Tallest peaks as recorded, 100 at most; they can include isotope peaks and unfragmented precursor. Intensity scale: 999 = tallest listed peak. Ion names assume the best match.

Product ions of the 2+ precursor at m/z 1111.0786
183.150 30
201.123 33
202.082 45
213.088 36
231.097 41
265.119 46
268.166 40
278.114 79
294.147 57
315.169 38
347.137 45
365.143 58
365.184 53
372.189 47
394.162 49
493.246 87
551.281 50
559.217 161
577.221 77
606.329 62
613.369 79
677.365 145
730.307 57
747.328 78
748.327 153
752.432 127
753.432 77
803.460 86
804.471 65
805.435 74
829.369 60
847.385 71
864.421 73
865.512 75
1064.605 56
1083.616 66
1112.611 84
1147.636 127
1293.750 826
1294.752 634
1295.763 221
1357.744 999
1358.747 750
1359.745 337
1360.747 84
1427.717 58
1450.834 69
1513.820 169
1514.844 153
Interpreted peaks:
294.147,y2
365.184,y3
493.246,y4
606.329,y5
677.365,y6
805.435,y7
1147.636,y11
1357.744,y13
1513.820,y15
231.097,b2
394.162,b3
864.421,b8
613.369,y6-CH4SO
1083.616,y11-CH4SO
1293.750,y13-CH4SO
213.088,b2-H2O
577.221,b5-H2O
747.328,b7-H2O
748.327,b7-NH3
847.385,b8-NH3
201.123,internal SL
202.082,internal NS
265.119,internal TY
278.114,internal YN
315.169,internal NSL
347.137,internal QAM(ox)
365.143,internal YNS
372.189,internal NSLG
1294.752,y13-CH4SO iso1
1295.763,y13-CH4SO iso2
1358.747,y13 iso1
1359.745,y13 iso2
1360.747,y13 iso3
Proposed peptide: ETYNSLGVPIAATVQAIQAM(ox)K
Estimated probability: 99%
Lower-ranked matches: n/a
Modifications: oxidation on M20; Formula: C97H161N25O32S; Monoisotopic mass: 2220.1460 Da; Mass error: -1.5 ppm; Intensity explained: 82%; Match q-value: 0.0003; Neutral mass: 2220.143 Da; Order not fixed by the main ion series: E1-T2, N4-L6, G7-V8, P9-I10, A11-V14, M20-K21

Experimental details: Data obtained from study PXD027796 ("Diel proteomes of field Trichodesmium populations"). Conditions of this sample: organism: Trichodesmium; material: colonies of mixed morphology; setting: open ocean surface, subtropical Atlantic; extract: SDS protein extract, tryptic digest. Enzymatic digestion was performed using trypsin. The data come from Q Exactive HF.